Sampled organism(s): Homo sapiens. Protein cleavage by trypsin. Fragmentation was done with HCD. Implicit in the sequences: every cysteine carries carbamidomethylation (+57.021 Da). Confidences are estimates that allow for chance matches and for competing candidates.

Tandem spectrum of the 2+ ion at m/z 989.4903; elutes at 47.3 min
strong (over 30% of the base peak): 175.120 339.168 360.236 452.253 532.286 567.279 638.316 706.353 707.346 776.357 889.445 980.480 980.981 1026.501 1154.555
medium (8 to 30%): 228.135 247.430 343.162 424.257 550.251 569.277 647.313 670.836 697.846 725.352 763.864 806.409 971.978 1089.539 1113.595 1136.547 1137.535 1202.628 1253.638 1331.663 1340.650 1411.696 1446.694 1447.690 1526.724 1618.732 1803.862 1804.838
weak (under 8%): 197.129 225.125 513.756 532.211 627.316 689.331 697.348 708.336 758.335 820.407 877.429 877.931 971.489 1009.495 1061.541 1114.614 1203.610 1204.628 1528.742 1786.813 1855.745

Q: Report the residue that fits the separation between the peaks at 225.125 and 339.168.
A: A residue mass of 114.043, that of asparagine (N), matches the observed gap of 114.043.

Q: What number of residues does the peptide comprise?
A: Peptide length = 18 residues.

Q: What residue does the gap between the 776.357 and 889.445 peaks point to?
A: For a gap of 113.088, the match is leucine or isoleucine (L/I), with residue mass 113.084.

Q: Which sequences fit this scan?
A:
- (-17.03)-QLNLDASVQHLEDGDGKR (prob. 99%)

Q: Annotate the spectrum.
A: 175.12 -> y1 | 197.13 -> a2 | 225.13 -> b2 | 228.14 -> int LN | 339.17 -> b3 | 343.16 -> int NLD | 360.24 -> y3 | 424.26 -> a4 | 452.25 -> b4 | 513.76 -> y9^2+ | 532.29 -> y5 | 550.25 -> b5-NH3 | 567.28 -> b5 | 569.28 -> y10-NH3^2+ | 627.32 -> y11^2+ | 638.32 -> b6 | 647.31 -> y6 | 670.84 -> y12^2+ | 697.35 -> y13-H2O^2+ | 697.85 -> y13-NH3^2+ | 706.35 -> y13^2+ | 707.35 -> b7-H2O | 725.35 -> b7 | 763.86 -> y14^2+ | 776.36 -> y7 | 806.41 -> b8-H2O | 820.41 -> y15^2+ | 877.43 -> y16^2+ | 877.93 -> y16^2+ 13C | 889.45 -> y8 | 980.48 -> precursor-H2O^2+ | 980.98 -> precursor-NH3^2+ | 1026.50 -> y9 | 1061.54 -> a10 | 1089.54 -> b10 | 1136.55 -> y10-H2O | 1137.54 -> y10-NH3 | 1154.56 -> y10 | 1202.63 -> b11 | 1253.64 -> y11 | 1331.66 -> b12 | 1340.65 -> y12 | 1411.70 -> y13 | 1446.69 -> b13 | 1447.69 -> b13 13C | 1526.72 -> y14 | 1618.73 -> b15 | 1786.81 -> b17-NH3 | 1803.86 -> b17